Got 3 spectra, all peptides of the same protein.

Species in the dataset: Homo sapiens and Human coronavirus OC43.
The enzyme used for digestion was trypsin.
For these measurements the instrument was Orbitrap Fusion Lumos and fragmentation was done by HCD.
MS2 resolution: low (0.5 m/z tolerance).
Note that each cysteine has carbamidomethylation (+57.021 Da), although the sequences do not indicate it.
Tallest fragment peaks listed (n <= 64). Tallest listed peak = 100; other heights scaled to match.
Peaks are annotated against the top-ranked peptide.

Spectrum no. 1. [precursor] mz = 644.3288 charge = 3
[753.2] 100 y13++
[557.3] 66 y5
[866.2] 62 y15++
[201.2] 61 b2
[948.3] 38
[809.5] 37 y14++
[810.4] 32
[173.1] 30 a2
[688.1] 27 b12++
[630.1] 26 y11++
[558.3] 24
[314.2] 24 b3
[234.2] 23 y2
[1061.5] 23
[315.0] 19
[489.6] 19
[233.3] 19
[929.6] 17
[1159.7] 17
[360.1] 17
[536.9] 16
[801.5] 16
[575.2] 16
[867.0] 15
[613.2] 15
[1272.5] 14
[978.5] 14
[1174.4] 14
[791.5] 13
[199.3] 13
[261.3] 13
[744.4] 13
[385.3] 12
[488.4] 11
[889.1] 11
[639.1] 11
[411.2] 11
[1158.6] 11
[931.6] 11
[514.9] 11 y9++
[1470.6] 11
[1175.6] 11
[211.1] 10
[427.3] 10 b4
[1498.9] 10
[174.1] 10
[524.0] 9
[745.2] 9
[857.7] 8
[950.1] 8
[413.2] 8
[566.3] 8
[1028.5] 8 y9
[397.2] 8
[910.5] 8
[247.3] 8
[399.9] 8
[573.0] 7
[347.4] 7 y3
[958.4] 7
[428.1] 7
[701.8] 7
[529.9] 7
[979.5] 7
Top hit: AELIMDDDRTVDPLLSK
How sure: high, 99%

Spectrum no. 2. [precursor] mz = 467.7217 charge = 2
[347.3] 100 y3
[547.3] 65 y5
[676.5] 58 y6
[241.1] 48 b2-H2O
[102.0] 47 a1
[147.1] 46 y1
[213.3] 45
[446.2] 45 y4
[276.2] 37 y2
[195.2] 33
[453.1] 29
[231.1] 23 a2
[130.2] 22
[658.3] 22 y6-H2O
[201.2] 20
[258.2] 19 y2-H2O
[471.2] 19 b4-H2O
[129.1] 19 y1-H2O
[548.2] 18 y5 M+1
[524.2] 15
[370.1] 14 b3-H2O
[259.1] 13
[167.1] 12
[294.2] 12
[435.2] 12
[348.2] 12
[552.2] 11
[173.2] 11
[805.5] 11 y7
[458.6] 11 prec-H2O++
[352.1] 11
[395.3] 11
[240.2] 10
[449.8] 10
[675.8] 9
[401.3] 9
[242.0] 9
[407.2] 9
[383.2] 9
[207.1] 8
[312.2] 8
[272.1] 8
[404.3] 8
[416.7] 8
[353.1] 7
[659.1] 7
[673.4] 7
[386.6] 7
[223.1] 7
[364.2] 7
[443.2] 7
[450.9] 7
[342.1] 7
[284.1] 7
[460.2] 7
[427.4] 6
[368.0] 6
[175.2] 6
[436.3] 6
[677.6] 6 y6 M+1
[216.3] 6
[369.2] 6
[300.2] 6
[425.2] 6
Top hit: EEETVAEK
How sure: high, 99%

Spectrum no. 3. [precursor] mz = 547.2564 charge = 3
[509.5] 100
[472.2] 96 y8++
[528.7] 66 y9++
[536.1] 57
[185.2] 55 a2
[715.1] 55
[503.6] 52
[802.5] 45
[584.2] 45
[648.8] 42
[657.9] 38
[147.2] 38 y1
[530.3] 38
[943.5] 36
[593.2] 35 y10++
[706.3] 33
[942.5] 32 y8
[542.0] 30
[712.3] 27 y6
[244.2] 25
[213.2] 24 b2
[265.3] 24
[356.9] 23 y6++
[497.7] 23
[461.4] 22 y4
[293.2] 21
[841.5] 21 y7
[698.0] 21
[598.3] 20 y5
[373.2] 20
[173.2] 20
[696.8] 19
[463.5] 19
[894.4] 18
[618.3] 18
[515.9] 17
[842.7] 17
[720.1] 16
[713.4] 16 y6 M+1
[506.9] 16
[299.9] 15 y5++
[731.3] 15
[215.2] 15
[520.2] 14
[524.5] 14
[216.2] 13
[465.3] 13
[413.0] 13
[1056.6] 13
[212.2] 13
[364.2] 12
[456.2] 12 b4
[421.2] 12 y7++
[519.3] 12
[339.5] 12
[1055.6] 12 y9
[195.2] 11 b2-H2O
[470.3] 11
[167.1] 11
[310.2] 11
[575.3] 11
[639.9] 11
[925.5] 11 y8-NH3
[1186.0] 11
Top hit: DPNEEITENHNSLK
How sure: high, 99%

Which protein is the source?
Microtubule-associated protein 9 (MAP9, Q49MG5, Homo sapiens).

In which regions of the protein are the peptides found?
DPNEEITENHNSLK (268-281), AELIMDDDRTVDPLLSK (319-335), EEETVAEK (545-552).

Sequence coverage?
39 of 647 residues, which is 6%.